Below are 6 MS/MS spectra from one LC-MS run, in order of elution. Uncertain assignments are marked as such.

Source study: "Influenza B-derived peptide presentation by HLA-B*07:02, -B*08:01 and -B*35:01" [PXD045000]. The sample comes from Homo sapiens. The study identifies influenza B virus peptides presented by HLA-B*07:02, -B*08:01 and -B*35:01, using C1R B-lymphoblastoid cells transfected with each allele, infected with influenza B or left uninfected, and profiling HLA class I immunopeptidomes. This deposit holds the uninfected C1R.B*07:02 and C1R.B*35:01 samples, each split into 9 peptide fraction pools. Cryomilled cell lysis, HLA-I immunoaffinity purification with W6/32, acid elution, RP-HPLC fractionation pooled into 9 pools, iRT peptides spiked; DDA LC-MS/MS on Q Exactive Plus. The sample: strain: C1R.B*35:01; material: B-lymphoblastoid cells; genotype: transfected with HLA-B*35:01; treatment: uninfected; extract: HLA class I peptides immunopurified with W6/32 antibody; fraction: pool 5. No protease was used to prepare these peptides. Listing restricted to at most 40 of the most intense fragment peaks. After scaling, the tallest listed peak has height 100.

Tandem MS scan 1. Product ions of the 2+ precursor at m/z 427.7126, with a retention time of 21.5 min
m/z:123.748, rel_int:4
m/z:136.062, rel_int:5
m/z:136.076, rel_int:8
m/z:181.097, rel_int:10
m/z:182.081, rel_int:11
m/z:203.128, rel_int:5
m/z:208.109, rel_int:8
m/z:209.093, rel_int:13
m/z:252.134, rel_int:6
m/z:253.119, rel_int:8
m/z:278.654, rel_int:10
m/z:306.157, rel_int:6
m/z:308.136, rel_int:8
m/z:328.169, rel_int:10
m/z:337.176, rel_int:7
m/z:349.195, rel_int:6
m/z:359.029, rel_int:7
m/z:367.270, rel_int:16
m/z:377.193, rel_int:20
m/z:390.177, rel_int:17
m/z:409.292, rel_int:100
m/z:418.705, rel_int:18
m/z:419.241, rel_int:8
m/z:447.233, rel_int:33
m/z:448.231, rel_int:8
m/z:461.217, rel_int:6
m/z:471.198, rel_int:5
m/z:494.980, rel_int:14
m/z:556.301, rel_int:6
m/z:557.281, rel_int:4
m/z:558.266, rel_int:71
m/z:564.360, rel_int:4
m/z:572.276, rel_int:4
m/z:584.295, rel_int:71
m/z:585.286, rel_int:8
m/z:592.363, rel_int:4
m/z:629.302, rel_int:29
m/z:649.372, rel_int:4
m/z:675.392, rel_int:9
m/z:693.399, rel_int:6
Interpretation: unknown
Precursor neutral mass: 853.411 Da

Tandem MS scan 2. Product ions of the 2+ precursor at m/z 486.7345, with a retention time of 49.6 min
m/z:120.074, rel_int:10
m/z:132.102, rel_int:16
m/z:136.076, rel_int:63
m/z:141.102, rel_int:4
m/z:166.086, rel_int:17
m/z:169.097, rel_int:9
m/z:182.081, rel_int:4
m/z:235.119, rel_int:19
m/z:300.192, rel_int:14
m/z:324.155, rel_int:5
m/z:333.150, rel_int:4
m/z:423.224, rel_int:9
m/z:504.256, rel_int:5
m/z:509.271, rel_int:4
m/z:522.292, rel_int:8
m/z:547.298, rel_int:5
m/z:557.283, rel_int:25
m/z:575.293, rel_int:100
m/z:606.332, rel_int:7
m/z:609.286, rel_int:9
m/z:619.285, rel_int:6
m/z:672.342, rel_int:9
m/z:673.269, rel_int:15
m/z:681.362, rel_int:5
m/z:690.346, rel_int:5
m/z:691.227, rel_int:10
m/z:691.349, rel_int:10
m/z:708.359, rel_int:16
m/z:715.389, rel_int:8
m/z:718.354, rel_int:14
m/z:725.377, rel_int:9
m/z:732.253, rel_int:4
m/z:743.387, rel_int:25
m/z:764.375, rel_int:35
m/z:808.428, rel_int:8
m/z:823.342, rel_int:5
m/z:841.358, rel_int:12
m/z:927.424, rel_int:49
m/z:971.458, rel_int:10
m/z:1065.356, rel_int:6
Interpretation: no peptide assigned
Precursor neutral mass: 971.454 Da

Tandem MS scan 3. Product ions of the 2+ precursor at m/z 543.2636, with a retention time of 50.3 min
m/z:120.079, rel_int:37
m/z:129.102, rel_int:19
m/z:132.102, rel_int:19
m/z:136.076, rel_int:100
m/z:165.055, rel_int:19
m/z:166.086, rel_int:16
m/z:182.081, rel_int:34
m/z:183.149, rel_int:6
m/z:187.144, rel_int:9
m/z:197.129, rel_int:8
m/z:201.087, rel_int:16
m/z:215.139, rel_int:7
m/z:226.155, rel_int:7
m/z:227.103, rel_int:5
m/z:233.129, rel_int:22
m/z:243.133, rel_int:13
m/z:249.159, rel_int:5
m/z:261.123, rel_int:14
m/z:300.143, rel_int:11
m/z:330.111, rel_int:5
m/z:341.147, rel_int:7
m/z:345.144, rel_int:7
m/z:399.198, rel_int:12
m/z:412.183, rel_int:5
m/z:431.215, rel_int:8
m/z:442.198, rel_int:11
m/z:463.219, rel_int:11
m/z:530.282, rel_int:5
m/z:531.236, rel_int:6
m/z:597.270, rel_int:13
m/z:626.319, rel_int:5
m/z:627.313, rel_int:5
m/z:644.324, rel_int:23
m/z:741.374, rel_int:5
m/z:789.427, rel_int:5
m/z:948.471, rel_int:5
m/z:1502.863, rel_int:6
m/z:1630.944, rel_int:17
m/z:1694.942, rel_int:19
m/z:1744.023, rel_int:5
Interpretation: ITTDVNPYY [95%]
Molecular formula: C50H72N10O17 | From protein: Leucine--tRNA ligase, cytoplasmic (LARS1, Q9P2J5) | Location: 206-214 | Protein's organism: Homo sapiens | Precursor neutral mass: 1084.513 Da
Fragment matches: y1 = 182.081; y2 = 345.144; y3 = 442.198; b2 = 215.139; b4 = 431.215; b5 = 530.282; b6 = 644.324; b7 = 741.374; b2-H2O = 197.129; b6-H2O = 626.319; a2 = 187.144; internal PY-CO = 233.129; internal PY = 261.123; immonium Y = 136.076

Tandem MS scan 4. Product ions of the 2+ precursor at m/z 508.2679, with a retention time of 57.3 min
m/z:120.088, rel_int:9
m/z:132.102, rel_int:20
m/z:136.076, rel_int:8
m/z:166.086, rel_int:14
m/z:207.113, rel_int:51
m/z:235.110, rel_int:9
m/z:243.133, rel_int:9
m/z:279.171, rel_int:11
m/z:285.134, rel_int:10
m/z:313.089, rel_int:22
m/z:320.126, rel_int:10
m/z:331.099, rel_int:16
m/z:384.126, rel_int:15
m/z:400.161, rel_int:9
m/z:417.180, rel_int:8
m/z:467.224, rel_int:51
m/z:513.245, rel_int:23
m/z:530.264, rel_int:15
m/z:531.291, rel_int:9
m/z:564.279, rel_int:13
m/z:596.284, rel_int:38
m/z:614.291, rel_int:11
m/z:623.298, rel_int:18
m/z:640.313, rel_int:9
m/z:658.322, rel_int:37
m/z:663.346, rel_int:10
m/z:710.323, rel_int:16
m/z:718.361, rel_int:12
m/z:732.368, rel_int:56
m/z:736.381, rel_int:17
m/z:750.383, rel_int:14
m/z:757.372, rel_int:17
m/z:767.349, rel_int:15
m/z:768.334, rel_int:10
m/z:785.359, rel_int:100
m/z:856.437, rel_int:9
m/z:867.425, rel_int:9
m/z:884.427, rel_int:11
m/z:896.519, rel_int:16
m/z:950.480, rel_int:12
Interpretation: HFDLTNGVL [95%]
Molecular formula: C46H70N12O14 | From protein: E3 ubiquitin-protein ligase RNF169 (RNF169, Q8NCN4) | Location: 598-606 | Protein's organism: Homo sapiens | Precursor neutral mass: 1014.521 Da
Fragment matches: y1 = 132.102; b2 = 285.134; b3 = 400.161; b4 = 513.245; b5 = 614.291; b7 = 785.359; b8 = 884.427; b5-H2O = 596.284; b6-H2O = 710.323; b7-H2O = 767.349; b7-NH3 = 768.334

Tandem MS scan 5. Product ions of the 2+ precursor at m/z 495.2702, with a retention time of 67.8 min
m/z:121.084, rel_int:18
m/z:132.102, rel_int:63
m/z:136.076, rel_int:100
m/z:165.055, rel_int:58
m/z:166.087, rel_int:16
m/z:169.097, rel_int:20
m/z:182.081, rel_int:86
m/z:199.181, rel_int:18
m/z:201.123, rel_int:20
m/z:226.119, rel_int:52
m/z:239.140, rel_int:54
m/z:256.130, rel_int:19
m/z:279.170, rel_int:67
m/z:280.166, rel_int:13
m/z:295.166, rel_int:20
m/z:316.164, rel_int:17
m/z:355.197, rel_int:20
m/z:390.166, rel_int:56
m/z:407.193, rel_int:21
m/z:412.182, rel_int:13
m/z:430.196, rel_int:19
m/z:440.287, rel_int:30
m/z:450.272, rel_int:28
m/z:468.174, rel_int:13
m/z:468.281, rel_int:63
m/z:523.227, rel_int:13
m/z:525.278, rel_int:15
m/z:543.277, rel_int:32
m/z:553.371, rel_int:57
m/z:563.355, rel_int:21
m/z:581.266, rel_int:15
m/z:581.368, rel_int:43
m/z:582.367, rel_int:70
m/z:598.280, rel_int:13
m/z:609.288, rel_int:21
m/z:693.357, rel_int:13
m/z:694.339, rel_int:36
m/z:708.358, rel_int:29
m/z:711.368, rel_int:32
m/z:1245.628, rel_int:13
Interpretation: PASSSLPAFL [98%]
Molecular formula: C46H72N10O14 | From protein: Tensin-1 (TNS1, Q9HBL0) | Location: 939-948 | Protein's organism: Homo sapiens | Precursor neutral mass: 988.526 Da
Fragment matches: y1 = 132.102; y2 = 279.170; b2 = 169.097; b3 = 256.130; b5 = 430.196; b6 = 543.277; b8 = 711.368; b5-H2O = 412.182; b8-H2O = 693.357; internal PAF = 316.164

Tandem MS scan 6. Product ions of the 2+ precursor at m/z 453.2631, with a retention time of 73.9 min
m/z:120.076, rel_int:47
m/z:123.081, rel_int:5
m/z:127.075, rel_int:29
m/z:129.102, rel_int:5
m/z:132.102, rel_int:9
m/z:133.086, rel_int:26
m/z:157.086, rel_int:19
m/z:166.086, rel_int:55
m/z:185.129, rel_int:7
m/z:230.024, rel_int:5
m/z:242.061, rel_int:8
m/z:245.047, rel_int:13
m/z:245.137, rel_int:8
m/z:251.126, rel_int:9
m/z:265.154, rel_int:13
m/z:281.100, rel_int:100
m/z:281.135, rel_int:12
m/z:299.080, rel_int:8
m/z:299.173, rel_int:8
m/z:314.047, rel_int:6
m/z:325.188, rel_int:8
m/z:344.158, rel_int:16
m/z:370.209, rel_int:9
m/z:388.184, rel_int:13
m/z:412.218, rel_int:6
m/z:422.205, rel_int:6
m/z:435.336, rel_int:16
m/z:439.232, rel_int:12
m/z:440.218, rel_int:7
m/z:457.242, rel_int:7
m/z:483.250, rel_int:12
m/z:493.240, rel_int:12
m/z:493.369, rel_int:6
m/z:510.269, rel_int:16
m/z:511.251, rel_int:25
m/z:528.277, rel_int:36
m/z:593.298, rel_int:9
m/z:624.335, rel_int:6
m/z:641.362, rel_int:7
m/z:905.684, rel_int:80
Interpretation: SANALAIVF [95%]
Molecular formula: C42H68N10O12 | From protein: Unconventional myosin-IXa (MYO9A, B2RTY4) | Location: 2205-2213 | Protein's organism: Homo sapiens | Precursor neutral mass: 904.512 Da
Fragment matches: y1 = 166.086; y2 = 265.154; b4 = 344.158; b5 = 457.242; b6 = 528.277; b7 = 641.362; b5-H2O = 439.232; b5-NH3 = 440.218; b6-H2O = 510.269; b6-NH3 = 511.251; b7-NH3 = 624.335; internal NAL = 299.173; internal ANAL = 370.209